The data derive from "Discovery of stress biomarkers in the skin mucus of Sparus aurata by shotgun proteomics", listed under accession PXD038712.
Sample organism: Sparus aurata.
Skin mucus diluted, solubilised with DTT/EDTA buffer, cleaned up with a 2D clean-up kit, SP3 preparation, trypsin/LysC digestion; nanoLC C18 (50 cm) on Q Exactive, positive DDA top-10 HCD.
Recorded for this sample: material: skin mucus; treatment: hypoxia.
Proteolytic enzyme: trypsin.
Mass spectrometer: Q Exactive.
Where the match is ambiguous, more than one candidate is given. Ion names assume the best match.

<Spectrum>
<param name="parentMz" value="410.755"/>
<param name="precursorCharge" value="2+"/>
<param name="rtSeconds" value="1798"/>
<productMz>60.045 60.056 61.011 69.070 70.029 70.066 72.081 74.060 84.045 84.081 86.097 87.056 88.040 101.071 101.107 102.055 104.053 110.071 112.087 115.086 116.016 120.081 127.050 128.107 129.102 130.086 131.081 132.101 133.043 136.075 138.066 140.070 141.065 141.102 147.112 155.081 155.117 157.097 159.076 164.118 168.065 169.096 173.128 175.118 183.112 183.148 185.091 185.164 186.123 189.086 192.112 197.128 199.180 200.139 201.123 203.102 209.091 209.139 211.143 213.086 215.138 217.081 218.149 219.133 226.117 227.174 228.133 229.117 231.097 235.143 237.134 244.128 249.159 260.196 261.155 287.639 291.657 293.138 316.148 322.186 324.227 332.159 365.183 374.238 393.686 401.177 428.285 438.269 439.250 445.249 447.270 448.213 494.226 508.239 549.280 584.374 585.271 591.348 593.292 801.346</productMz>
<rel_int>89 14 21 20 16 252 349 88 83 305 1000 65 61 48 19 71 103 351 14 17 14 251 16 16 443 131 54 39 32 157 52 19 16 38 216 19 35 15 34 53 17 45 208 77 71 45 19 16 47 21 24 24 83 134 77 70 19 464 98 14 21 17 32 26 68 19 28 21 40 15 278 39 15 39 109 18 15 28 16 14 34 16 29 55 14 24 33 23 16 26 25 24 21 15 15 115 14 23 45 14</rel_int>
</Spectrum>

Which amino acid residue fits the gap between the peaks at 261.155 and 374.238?
Observed 113.083, residue mass 113.084, matched to leucine or isoleucine (L/I).

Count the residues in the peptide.
7 residues.

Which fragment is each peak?
147.112  y1 +K
261.155  y2 +N
374.238  y3 +L
584.374  y5 +PL
237.134  b2 +HV
447.270  b4 +PL
129.102  y1-H2O
130.086  y1-NH3
244.128  y2-NH3
209.139  a2
183.148  internal PL-CO
197.128  internal VP
199.180  internal LL-CO
200.139  internal LN-CO
211.143  internal PL
227.174  internal LL
228.133  internal LN
324.227  internal PLL
438.269  internal PLLN
70.066  immonium P
72.081  immonium V
84.081  immonium K-NH3
86.097  immonium L/I
87.056  immonium N
101.107  immonium K
110.071  immonium H

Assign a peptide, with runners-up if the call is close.
HVPLLNK, 0.95

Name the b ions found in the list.
b2 and b4.

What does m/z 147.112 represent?
m/z 147.112 is assigned as y1, that is, the last residue (K), charge 1+.